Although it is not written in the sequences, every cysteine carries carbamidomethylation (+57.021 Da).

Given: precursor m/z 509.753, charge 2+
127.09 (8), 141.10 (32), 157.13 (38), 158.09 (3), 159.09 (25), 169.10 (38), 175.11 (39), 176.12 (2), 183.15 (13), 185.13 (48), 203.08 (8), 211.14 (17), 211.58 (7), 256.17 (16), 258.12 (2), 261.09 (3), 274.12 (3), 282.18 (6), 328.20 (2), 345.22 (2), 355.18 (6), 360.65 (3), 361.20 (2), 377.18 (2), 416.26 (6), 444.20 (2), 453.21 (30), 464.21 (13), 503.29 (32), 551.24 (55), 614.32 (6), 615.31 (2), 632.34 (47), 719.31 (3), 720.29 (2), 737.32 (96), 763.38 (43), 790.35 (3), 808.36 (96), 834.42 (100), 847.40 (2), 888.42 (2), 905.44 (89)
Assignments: y3 +SDR = 377.18 | y4 +S = 464.21 | y5 +S = 551.24 | y6 +W = 737.32 | y7 +A = 808.36 | y8++ +P = 453.21 | b2 +IP = 211.14 | b3 +A = 282.18 | y1-NH3 = 158.09 | y6-H2O = 719.31 | y6-NH3 = 720.29 | y6-NH3++ = 360.65 | y7-H2O = 790.35 | y8-H2O++ = 444.20 | a2 = 183.15 | int. PAW = 355.18 | W immonium = 159.09
Sequence: IPAWSSSDR
P(correct): 0.99
Not ruled out: none close
Formula: C44H67N13O15
Monoisotopic mass: 1017.4880 Da
Species: Brucella abortus
Order not fixed by the main ion series: S7-R9
Another precursor seems to contribute: IAAMESAGIR [z=2] - b2 = 185.13 | b3 = 256.17 | y3 = 345.22 | y4 = 416.26 | y5 = 503.29 | y6 = 632.34 | y7 = 763.38 | y8 = 834.42

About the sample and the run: Sample source (organism): Brucella abortus. Experimental condition: strain: 104-M; material: cells. The proteins had been digested by trypsin. Instrument used: Q Exactive.